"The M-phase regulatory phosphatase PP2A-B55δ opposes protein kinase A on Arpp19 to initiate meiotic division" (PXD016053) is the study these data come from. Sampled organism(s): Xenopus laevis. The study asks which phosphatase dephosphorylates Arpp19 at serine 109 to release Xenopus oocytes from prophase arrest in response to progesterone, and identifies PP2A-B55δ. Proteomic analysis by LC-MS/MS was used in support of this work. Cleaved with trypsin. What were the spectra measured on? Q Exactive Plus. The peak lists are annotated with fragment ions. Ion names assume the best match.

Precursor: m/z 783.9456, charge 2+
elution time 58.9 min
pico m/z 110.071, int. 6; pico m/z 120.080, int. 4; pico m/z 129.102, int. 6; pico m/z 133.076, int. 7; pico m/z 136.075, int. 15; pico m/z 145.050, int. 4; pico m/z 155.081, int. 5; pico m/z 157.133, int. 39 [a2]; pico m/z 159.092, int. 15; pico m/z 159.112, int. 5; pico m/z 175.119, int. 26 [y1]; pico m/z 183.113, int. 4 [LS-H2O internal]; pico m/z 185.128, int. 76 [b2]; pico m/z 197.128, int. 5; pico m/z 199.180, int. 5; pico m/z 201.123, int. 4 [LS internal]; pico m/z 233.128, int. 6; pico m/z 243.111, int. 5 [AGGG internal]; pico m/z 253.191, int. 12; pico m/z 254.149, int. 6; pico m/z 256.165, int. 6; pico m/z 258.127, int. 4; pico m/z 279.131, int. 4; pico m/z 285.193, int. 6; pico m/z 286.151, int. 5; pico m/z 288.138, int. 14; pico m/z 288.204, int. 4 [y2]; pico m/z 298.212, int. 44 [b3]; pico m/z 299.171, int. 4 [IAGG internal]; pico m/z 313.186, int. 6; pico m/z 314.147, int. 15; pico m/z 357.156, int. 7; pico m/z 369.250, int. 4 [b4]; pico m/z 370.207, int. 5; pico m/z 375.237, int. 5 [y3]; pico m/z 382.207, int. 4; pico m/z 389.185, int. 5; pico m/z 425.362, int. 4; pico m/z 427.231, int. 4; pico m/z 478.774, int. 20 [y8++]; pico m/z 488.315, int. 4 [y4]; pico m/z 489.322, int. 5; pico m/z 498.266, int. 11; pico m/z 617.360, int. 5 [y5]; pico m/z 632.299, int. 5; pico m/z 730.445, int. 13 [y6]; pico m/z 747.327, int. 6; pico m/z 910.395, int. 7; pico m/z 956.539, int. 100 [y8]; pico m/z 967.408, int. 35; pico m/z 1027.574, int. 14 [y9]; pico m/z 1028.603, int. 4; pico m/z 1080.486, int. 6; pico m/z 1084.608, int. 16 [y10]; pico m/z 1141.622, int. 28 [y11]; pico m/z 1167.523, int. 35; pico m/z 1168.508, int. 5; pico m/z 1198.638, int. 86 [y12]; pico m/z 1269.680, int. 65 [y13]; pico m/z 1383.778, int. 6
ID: ALIAGGGAPEIELSLR (very high)
Modifications: none
Share of listed intensity explained: 64%
Bonds covered: 13 of 15
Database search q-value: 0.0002
Residues the ladder does not order: A1-L2, P9-E10